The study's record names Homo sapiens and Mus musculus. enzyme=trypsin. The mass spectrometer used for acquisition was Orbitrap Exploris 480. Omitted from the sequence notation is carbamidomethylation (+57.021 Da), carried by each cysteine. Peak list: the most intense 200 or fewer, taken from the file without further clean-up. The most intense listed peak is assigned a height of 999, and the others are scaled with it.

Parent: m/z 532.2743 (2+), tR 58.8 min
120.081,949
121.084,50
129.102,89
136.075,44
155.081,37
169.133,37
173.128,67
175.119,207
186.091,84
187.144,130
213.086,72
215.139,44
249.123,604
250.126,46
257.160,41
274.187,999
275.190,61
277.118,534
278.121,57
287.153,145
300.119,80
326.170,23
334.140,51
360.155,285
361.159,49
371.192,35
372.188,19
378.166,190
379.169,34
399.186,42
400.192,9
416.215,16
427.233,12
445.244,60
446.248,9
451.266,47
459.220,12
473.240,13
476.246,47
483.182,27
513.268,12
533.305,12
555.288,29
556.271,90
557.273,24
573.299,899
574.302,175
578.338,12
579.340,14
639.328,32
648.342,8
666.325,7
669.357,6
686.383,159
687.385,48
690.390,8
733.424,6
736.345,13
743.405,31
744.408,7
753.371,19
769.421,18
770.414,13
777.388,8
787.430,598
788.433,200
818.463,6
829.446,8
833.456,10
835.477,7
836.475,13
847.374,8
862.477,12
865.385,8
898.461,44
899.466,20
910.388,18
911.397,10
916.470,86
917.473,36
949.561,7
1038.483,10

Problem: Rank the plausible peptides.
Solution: FETLPSDVR
Certainty: near certain, 99%

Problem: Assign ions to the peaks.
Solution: imm F at 120.081 | imm F 13C at 121.084 | y1 at 175.119 | int. TL-CO at 187.144 | int. TL at 215.139 | a2 at 249.123 | a2 13C at 250.126 | y2-NH3 at 257.160 | y2 at 274.187 | y2 13C at 275.190 | b2 at 277.118 | b2 13C at 278.121 | y5++ at 287.153 | int. PSD at 300.119 | b3-H2O at 360.155 | b3-H2O 13C at 361.159 | y3-NH3 at 372.188 | b3 at 378.166 | b3 13C at 379.169 | int. PSDV at 399.186 | int. PSDV 13C at 400.192 | y4-NH3 at 459.220 | b4-H2O at 473.240 | y4 at 476.246 | y5-H2O at 555.288 | y5-NH3 at 556.271 | y5-NH3 13C at 557.273 | y5 at 573.299 | y5 13C at 574.302 | y6-NH3 at 669.357 | y6 at 686.383 | y6 13C at 687.385 | y7-H2O at 769.421 | y7 at 787.430 | y7 13C at 788.433 | y8-H2O at 898.461 | y8-H2O 13C at 899.466 | y8 at 916.470 | y8 13C at 917.473

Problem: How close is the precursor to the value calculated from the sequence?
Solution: The deviation from the calculated m/z of 532.2746 is -0.5 ppm.

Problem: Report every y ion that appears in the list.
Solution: y1, y2, y4, y5, y6, y7 and y8.

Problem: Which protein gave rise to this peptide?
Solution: Volume-regulated anion channel subunit LRRC8C (LRRC8C, Q8TDW0, Homo sapiens), residues 789 to 797 (not unique: other genes encoding it, 1).